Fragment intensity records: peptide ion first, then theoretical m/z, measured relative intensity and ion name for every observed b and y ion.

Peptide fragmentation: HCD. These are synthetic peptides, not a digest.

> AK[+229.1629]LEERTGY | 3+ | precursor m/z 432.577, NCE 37
```
182.081 Th, 90 = y1
239.103 Th, 30 = y2
340.150 Th, 30 = y3
429.302 Th, 1000 = b2
478.790 Th, 10 = b6^2
496.251 Th, 140 = y4
542.386 Th, 120 = b3
557.825 Th, 10 = b8^2
612.843 Th, 110 = y8^2
625.294 Th, 550 = y5
671.429 Th, 10 = b4
754.337 Th, 490 = y6
867.421 Th, 150 = y7
```

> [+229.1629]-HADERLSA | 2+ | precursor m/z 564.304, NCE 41
```
177.087 Th, 150 = y2
290.171 Th, 20 = y3
341.672 Th, 70 = b4^2
367.229 Th, 290 = b1
419.722 Th, 240 = b5^2
438.266 Th, 150 = b2
446.272 Th, 210 = y4
476.264 Th, 20 = b6^2
519.780 Th, 60 = b7^2
553.293 Th, 820 = b3
575.315 Th, 1000 = y5
682.336 Th, 130 = b4
690.342 Th, 90 = y6
761.379 Th, 140 = y7
```

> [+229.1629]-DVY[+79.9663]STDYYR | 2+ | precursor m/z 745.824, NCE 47
```
175.119 Th, 940 = y1
338.182 Th, 190 = y2
345.197 Th, 1000 = b1
444.266 Th, 490 = b2
501.246 Th, 750 = y3
616.273 Th, 50 = y4
687.295 Th, 190 = b3
717.320 Th, 30 = y5
774.327 Th, 60 = b4
804.352 Th, 40 = y6
875.375 Th, 20 = b5
990.402 Th, 180 = b6
1047.382 Th, 10 = y7
1146.450 Th, 40 = y8
```